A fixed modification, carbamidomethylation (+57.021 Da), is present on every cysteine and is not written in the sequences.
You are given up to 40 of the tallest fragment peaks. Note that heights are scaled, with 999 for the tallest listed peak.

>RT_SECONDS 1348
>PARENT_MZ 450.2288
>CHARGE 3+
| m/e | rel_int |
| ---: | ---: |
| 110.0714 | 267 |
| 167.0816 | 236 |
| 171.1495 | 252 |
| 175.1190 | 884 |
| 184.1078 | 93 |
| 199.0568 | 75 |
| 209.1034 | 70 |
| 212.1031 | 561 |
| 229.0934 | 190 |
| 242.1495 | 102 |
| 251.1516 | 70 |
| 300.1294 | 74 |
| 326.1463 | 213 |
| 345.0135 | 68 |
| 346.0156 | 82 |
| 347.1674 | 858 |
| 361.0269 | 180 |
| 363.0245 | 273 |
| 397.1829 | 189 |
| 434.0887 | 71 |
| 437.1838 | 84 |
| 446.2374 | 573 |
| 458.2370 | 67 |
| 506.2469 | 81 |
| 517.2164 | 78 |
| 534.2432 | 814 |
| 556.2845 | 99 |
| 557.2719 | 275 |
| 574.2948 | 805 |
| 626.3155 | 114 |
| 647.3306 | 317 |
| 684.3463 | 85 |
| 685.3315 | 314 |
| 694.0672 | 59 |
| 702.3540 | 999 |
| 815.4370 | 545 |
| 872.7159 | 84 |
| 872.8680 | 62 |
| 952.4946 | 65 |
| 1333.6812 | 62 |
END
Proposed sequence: PNNAHIQQVGDR (secure, 99%)
Modified residues: none
Monoisotopic mass: 1347.6644 Da
Mass error: +0.2 ppm
Bond coverage: 10 of 11
Observed mass: 1347.665 Da
Ion assignments: H immonium (110.0714); y1 (175.1190); a2 (184.1078); int AH (209.1034); b2 (212.1031); int NN (229.0934); int IQ (242.1495); int HI (251.1516); int NNA (300.1294); b3 (326.1463); y3 (347.1674); b4 (397.1829); y4 (446.2374); a5 (506.2469); b5-NH3 (517.2164); b5 (534.2432); y5-H2O (556.2845); y5-NH3 (557.2719); y5 (574.2948); y11(2+) (626.3155); b6 (647.3306); y6-H2O (684.3463); y6-NH3 (685.3315); y6 (702.3540); y7 (815.4370); y8 (952.4946)

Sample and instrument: organism=Homo sapiens. Fragmentation used: HCD.